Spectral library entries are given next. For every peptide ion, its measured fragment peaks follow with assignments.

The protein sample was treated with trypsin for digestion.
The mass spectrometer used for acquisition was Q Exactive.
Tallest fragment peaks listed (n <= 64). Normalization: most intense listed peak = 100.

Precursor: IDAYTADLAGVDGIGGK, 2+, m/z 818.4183
127.038 ... 6%
129.102 ... 16% "y1-H2O"
133.086 ... 7%
136.075 ... 40% "imm. Y"
139.148 ... 8%
167.055 ... 6%
187.071 ... 7% "int(DA)"
199.087 ... 25%
201.123 ... 20% "a2"
204.135 ... 7% "y2"
207.113 ... 8%
228.076 ... 10%
229.118 ... 100% "b2"
232.808 ... 5%
235.137 ... 7%
237.257 ... 18%
261.156 ... 56% "y3"
265.119 ... 12% "int(YT)"
288.119 ... 11% "int(TAD)"
300.155 ... 66% "b3"
307.145 ... 18%
336.155 ... 8% "int(AYT)"
347.117 ... 7%
350.138 ... 7%
374.238 ... 6% "y4"
418.230 ... 13%
431.262 ... 51% "y5"
433.169 ... 17%
435.221 ... 8%
447.121 ... 7%
451.181 ... 17% "int(DAYT)"
504.209 ... 12%
537.248 ... 6%
546.289 ... 32% "y6"
610.298 ... 7%
645.355 ... 8% "y7"
702.376 ... 42% "y8"
734.430 ... 6%
773.414 ... 32% "y9"
886.329 ... 7%
886.501 ... 24% "y10"
1001.521 ... 22% "y11"
1072.563 ... 24% "y12"
1173.612 ... 15% "y13"
ID confidence: confident

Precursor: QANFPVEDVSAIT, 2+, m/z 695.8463
120.081 ... 54% "imm. F"
127.039 ... 14%
129.102 ... 35%
130.050 ... 16%
136.076 ... 27%
147.076 ... 13%
155.081 ... 14%
157.134 ... 21%
159.077 ... 14%
169.097 ... 24%
169.133 ... 28%
183.077 ... 13% "b2-NH3"
183.150 ... 13%
185.165 ... 12%
187.108 ... 39%
195.113 ... 11%
197.129 ... 27%
200.103 ... 24% "b2"
201.123 ... 18%
203.067 ... 13%
203.103 ... 19%
211.144 ... 11%
215.103 ... 13%
215.139 ... 21% "y2-H2O"
226.119 ... 11%
227.066 ... 16%
229.119 ... 14%
233.149 ... 29% "y2"
240.134 ... 11%
243.133 ... 11%
245.076 ... 25%
272.125 ... 19%
284.124 ... 48%
296.135 ... 12% "b3-H2O"
297.119 ... 44% "b3-NH3"
314.146 ... 27% "b3"
326.171 ... 37% "int(PVE)"
395.153 ... 16%
413.167 ... 12%
415.208 ... 14%
416.192 ... 20%
423.187 ... 14%
433.220 ... 17% "a4"
441.198 ... 100% "int(PVED)"
443.204 ... 30% "b4-H2O"
444.187 ... 34% "b4-NH3"
461.214 ... 47% "b4"
512.264 ... 15%
540.265 ... 22% "int(PVEDV)"
541.241 ... 13% "b5-NH3"
558.267 ... 14% "b5"
588.262 ... 12%
609.288 ... 19%
627.295 ... 12% "int(PVEDVS)"
639.317 ... 11%
640.313 ... 21% "b6-NH3"
657.335 ... 27% "b6"
667.433 ... 11%
677.416 ... 11%
769.358 ... 13% "b7-NH3"
786.376 ... 21% "b7"
883.396 ... 21% "b8-H2O"
884.388 ... 16%
901.407 ... 37% "b8"
ID confidence: confident